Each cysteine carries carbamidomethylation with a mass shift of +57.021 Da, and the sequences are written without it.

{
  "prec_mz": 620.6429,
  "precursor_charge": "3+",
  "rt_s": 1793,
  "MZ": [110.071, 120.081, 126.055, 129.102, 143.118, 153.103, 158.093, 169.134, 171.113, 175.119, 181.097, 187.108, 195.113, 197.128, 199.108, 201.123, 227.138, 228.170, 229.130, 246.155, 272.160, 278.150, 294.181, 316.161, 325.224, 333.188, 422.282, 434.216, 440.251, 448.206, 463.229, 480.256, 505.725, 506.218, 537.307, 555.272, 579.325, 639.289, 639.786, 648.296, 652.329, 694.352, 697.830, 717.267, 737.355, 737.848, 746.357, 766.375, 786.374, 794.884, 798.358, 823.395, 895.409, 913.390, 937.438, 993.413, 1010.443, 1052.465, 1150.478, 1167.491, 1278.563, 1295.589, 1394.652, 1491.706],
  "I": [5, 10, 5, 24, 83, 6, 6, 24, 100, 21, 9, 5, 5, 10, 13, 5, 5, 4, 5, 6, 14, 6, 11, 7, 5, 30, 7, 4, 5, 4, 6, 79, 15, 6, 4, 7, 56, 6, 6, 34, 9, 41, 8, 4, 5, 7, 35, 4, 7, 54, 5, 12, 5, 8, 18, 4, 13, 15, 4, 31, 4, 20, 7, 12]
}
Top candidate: AVTPPVKDDNEDVFSAR
Posterior probability: 0.99
Elemental formula: C80H126N22O29
Calculated mass: 1858.9061 Da
Error: +0.4 ppm
Share of listed intensity explained: 86%
Backbone bonds with an ion: 15 of 16
Stretches of unproven order: A1-V2
Peak annotations:
171.113 → b2
143.118 → a2
480.256 → y4
579.325 → y5
794.884 → y14^2
694.352 → y6
746.357 → y13^2
648.296 → y11^2
1167.491 → y10
333.188 → y3
169.134 → int PV-CO
175.119 → y1
1295.589 → y11
937.438 → y8
1052.465 → y9
272.160 → b3
199.108 → int TP
1491.706 → y13
823.395 → y7
294.181 → int PPV
120.081 → immonium F
197.128 → int PV
181.097 → int TP-H2O
652.329 → int PPVKDD
697.830 → y12^2
316.161 → y3-NH3
1394.652 → y12
737.848 → y13-NH3^2
786.374 → y14-NH3^2
153.103 → b2-H2O
639.786 → y11-NH3^2
463.229 → y4-NH3
158.093 → y1-NH3
246.155 → y2
639.289 → y11-H2O^2
201.123 → int VT
195.113 → int PP
325.224 → int PVK
440.251 → int PVKD
737.355 → y13-H2O^2
229.130 → y2-NH3
537.307 → int PPVKD
228.170 → int VK
1278.563 → y11-NH3

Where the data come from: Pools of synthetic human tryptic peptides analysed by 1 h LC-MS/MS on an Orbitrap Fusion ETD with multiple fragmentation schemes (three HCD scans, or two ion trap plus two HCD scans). The sample: run type: standard. The spectra were recorded with HCD fragmentation. Sample: chemically synthesised peptides.